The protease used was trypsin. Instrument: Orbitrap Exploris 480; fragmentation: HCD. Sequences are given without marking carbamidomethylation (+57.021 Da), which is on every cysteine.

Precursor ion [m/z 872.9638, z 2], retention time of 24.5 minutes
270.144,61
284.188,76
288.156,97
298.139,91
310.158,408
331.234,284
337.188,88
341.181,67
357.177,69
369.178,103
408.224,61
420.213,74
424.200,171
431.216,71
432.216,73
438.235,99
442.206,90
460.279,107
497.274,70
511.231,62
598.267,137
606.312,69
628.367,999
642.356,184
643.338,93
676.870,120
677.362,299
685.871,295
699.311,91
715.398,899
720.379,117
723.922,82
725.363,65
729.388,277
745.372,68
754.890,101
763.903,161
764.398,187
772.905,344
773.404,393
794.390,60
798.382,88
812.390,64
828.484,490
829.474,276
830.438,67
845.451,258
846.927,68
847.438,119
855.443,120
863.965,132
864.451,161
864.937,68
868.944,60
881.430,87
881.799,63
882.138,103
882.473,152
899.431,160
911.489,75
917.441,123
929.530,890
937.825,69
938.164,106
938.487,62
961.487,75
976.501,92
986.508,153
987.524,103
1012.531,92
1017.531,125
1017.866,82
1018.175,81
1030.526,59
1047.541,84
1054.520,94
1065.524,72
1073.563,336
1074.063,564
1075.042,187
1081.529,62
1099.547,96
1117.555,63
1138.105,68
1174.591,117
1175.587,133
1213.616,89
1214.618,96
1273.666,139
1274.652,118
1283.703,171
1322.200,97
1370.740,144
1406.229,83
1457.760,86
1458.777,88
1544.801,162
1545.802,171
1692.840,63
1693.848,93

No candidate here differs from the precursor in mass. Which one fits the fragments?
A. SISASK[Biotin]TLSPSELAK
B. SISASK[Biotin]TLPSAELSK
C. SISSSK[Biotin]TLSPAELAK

C
Totals of matched b and y ions: 9 for A, 5 for B and 20 for C.

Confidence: 90%
Labelled peaks:
331.23  y3
460.28  y4
628.37  y6
715.40  y7
828.48  y8
929.53  y9
1283.70  y10
642.36  y10(2+)
1370.74  y11
685.87  y11(2+)
1457.76  y12
729.39  y12(2+)
1544.80  y13
772.91  y13(2+)
288.16  b3
917.44  b7
1030.53  b8
1117.56  b9
1214.62  b10
764.40  b13(2+)
676.87  y11-H2O(2+)
677.36  y11-NH3(2+)
720.38  y12-H2O(2+)
763.90  y13-H2O(2+)
270.14  b3-H2O
357.18  b4-H2O
798.38  b6-H2O
899.43  b7-H2O
1099.55  b9-H2O
863.97  prec-H2O(2+)
864.45  prec-NH3(2+)
298.14  int(PAE)
773.40  y13(2+) isotope
1545.80  y13 isotope